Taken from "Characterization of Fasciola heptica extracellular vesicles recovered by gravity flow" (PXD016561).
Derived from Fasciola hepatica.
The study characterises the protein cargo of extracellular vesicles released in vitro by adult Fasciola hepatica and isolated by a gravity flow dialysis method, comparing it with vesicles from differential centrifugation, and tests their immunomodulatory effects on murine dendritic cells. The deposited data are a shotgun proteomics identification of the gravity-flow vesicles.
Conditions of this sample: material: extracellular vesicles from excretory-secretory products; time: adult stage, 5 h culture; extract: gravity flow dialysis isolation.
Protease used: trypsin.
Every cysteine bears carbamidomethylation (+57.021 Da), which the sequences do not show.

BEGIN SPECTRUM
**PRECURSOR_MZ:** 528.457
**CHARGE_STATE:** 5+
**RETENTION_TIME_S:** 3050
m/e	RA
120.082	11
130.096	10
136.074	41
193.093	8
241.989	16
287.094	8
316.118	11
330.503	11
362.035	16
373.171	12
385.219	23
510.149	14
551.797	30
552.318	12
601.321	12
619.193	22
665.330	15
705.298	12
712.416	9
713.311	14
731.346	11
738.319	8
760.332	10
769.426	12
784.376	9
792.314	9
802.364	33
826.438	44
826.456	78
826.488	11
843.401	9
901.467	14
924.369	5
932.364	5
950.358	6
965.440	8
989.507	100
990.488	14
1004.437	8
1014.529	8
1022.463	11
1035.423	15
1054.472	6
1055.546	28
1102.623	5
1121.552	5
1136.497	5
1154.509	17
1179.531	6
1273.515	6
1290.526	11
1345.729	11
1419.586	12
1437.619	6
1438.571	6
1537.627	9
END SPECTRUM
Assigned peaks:
| m/z | ion |
|---|---|
| 120.08 | F immonium |
| 136.07 | Y immonium |
| 287.09 | b3 |
| 385.22 | y8++ |
| 551.80 | y11++ |
| 619.19 | b6-NH3 |
| 712.42 | y7 |
| 760.33 | b14-NH3++ |
| 769.43 | y8 |
| 826.46 | y9 |
| 950.36 | b9 |
| 989.51 | y10 |
| 1054.47 | b21-H2O++ |
| 1273.52 | b12-NH3 |
| 1290.53 | b12 |
| 1419.59 | b13-H2O |
| 1437.62 | b13 |
Likeliest peptide: GNDEGYAENKPDFVIYGGGAAHTKK - 0.90
Modifications: none
Chemical formula: C116H172N32O39
Calculated mass: 2637.2459 Da
Intensity explained: 45%
Bonds covered: 9 of 24
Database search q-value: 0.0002
Precursor neutral mass: 2637.249 Da